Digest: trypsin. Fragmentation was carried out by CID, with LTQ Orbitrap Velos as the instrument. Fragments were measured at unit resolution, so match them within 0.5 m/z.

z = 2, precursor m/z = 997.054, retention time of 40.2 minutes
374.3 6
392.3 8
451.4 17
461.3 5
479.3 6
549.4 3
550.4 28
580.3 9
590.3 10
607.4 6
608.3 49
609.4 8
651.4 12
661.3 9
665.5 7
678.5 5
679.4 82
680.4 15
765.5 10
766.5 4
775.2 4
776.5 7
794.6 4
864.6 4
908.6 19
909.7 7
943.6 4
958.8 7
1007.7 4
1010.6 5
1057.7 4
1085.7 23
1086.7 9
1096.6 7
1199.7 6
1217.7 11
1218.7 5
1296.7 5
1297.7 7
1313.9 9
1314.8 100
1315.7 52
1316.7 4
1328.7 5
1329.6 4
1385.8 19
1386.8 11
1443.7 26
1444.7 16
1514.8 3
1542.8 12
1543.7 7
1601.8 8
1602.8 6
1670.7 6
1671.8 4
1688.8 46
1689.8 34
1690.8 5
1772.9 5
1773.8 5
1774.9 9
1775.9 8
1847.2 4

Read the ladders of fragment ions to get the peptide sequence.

The neutral mass of the precursor (m/z 997.054, 2+) is 1992.093 Da.

Starting from water plus a proton (19.018), the y series reads from the C-terminus:
y1 451.4: +432.4 = K(+304.21)
y2 550.4: +99.0 = V
y3 665.5: +115.1 = D
y4 794.6: +129.1 = E
y5 908.6: +114.0 = N
y6 1007.7: +99.1 = V
y8 1217.7: +210.0 = a gap that may be L/I + P (this step gives no order)
y9 1314.8: +97.1 = P
y10 1385.8: +71.0 = A
y12 1601.8: +216.0 = a gap that may be D + T, or E + S (this step gives no order)
From the end of the y ladder to the whole peptide (MH+): 391.3 = S with the terminal +304.21

With a proton (1.007) as the starting point, the b ladder from the N-terminus reads:
b1 392.3: +391.3 = S with the terminal +304.21
b2 479.3: +87.0 = S
b3 608.3: +129.0 = E
b4 679.4: +71.1 = A
b? 1085.7: +406.3 = an unassigned stretch
b? 1328.7: +243.0 = a gap that may be D + Q, or E + N, or G + W, or R + S (this step gives no order)
b? 1443.7: +115.0 = D
b? 1542.8: +99.1 = V
From the last b ion up to MH+ less water: 432.3 = K(+304.21)

Result: (itraq8)-SSEAP[gap 210.0]VNEDVK(itraq8), incomplete where a mass is shown.

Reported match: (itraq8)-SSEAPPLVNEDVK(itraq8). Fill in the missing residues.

- PL: calculated 210.137, observed 210.0
Peptide mass: 1992.099 Da (calculated).

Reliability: almost certain, 99%
Assigned peaks: 1314.8 -> y9; 679.4 -> b4; 1315.7 -> y9 iso1; 608.3 -> b3; 550.4 -> y2; 1443.7 -> b11; 1085.7 -> b8; 1385.8 -> y10; 908.6 -> y5; 451.4 -> y1; 1444.7 -> b11 iso1; 680.4 -> b4 iso1; 651.4 -> a4; 1542.8 -> b12; 1217.7 -> y8; 1386.8 -> y10 iso1; 590.3 -> b3-H2O; 580.3 -> a3; 1086.7 -> b8 iso1; 661.3 -> b4-H2O; 1601.8 -> y12; 392.3 -> b1; 1543.7 -> b12 iso1; 1297.7 -> y9-NH3; 665.5 -> y3; 909.7 -> y5 iso1; 1602.8 -> y12 iso1; 479.3 -> b2; 461.3 -> b2-H2O; 1218.7 -> y8 iso1; 1296.7 -> y9-H2O; 1328.7 -> b10; 1329.6 -> b10 iso1; 1007.7 -> y6; 794.6 -> y4; 1057.7 -> a8